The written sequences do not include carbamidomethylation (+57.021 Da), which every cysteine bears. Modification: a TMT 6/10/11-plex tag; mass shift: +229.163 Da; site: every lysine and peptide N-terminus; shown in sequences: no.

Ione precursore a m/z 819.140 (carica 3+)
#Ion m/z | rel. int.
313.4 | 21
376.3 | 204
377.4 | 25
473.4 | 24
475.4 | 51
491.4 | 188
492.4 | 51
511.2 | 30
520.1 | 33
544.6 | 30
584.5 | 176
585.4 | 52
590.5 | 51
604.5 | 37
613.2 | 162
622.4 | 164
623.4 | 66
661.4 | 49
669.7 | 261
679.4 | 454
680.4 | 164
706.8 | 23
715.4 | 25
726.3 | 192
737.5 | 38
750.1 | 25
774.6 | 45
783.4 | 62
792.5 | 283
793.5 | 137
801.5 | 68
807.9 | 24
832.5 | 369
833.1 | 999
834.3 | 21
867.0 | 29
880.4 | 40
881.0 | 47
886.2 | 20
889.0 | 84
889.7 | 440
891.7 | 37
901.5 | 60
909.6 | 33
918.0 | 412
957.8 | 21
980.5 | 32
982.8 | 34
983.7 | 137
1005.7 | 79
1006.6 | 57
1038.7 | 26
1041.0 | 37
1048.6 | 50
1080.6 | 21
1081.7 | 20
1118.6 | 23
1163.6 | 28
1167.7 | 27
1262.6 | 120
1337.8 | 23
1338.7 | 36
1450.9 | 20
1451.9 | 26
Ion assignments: {"376.3": "y1", "491.4": "y2", "622.4": "y3", "679.4": "y4", "792.5": "y5", "891.7": "y6", "1005.7": "y7", "584.5": "b4", "1038.7": "b9", "1167.7": "b10", "613.2": "b11²⁺", "1337.8": "b12", "669.7": "b12²⁺", "1450.9": "b13", "726.3": "b13²⁺", "832.5": "b15²⁺", "889.0": "b16²⁺", "473.4": "y2-H2O", "377.4": "y1 isotope", "492.4": "y2 isotope", "585.4": "b4 isotope", "623.4": "y3 isotope", "680.4": "y4 isotope", "793.5": "y5 isotope", "1006.6": "y7 isotope"}
Shortlist:
1. GIALPANTAEGLLNVIGMDK	99%
Monoisotopic mass: 2454.3922 Da; Stretches of unproven order: G1-L4, P5-A9

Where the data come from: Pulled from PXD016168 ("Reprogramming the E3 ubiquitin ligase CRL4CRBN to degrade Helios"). Source organism: Homo sapiens. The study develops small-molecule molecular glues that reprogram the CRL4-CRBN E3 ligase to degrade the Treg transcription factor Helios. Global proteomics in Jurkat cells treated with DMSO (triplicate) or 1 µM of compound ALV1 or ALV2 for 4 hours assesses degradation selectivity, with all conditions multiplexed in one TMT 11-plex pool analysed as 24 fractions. Recorded for this sample: run type: fraction series; strain: Jurkat; material: cells; health: T-cell acute lymphoblastic leukemia cell line; time: 4 hours; tmt channels: vehicle (DMSO) x3, ALV1 1 µM, ALV2 1 µM; fraction: 22. Proteins were cut into peptides with trypsin. Spectra were recorded on Orbitrap Fusion Lumos using CID fragmentation. Low-resolution MS/MS; allow 0.5 m/z on fragment masses.